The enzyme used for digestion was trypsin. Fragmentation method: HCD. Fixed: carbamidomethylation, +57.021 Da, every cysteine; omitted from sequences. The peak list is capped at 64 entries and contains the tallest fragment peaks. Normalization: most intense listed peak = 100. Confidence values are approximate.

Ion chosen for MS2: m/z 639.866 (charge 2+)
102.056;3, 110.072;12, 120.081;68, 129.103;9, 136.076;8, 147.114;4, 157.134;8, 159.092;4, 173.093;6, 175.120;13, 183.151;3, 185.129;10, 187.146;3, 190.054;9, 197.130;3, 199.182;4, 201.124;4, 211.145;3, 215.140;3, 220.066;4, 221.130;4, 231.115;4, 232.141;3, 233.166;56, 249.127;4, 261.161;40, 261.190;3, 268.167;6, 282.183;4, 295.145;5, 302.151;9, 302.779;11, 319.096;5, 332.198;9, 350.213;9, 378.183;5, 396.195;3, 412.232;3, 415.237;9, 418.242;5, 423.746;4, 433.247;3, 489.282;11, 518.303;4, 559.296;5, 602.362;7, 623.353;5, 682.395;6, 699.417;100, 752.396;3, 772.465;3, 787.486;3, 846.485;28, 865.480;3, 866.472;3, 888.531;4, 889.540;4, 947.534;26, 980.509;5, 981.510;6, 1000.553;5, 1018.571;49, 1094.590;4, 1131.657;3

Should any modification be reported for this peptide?
Negative.

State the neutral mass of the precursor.
Multiplying (m/z − 1.00728) by 2 gives a neutral mass of 1277.717 Da.

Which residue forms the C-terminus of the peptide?
R, arginine.

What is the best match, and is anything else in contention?
FLATFPLASVGR (0.99)

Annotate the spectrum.
y1+ at 175.12, y2+ at 232.14, y4+ at 418.24, y5+ at 489.28, y6+ at 602.36, y7+ at 699.42, y7++ at 350.21, y8+ at 846.49, y8++ at 423.75, y9+ at 947.53, y10+ at 1018.57, y11+ at 1131.66, b2+ at 261.16, b3+ at 332.20, b4+ at 433.25, y7-NH3+ at 682.40, y10-H2O+ at 1000.55, b4-H2O+ at 415.24, a2+ at 233.17, internal-LA-CO at 157.13, internal-AT at 173.09, internal-PL-CO at 183.15, internal-LA at 185.13, internal-PL at 211.15, internal-TF-CO at 221.13, internal-TF-H2O at 231.12, internal-TF at 249.13, internal-PLA at 282.18, F immonium at 120.08

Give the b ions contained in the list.
b2, b3 and b4.